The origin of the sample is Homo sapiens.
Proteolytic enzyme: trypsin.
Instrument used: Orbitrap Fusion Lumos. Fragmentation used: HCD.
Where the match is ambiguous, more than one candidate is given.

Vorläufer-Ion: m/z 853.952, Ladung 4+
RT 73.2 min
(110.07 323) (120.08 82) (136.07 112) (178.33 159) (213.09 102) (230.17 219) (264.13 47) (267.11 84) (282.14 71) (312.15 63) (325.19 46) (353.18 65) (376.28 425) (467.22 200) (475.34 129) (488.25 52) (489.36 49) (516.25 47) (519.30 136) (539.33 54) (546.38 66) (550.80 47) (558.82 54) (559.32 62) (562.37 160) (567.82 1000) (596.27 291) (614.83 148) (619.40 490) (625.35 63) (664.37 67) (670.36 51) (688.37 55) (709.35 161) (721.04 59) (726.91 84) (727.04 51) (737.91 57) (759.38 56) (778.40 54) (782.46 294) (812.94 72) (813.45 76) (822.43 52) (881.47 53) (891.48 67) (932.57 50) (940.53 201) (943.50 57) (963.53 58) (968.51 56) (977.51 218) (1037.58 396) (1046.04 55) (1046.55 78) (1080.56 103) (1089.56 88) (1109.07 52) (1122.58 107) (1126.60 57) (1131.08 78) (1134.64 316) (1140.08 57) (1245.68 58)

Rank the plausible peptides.
(+42.01)-STVHEILC(+57.02)K(+229.16)LSLEGDHSTPPSAYGSVK(+229.16) - 99%

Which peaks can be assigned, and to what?
110.07	immonium H
136.07	immonium Y
213.09	b2-H2O
230.17	whole tag
264.13	internal PPS-H2O
267.11	internal HE
282.14	internal PPS
312.15	b3-H2O
353.18	internal PPSA
376.28	y1
467.22	b4
475.34	y2
516.25	internal EILC(+57.02)
519.30	y8(2+)
558.82	y9-H2O(2+)
559.32	y9-H2O(2+)+i
562.37	y3
567.82	y9(2+)
596.27	b5
619.40	y4
670.36	b9(2+)
709.35	b6
726.91	b10(2+)
782.46	y5
822.43	b7
940.53	y7
968.51	b15-H2O(2+)
977.51	b15(2+)
1037.58	y8
1046.04	b16(2+)
1046.55	b16(2+)+i
1080.56	b17-H2O(2+)
1089.56	b17(2+)
1131.08	b18-H2O(2+)
1134.64	y9
1140.08	b18(2+)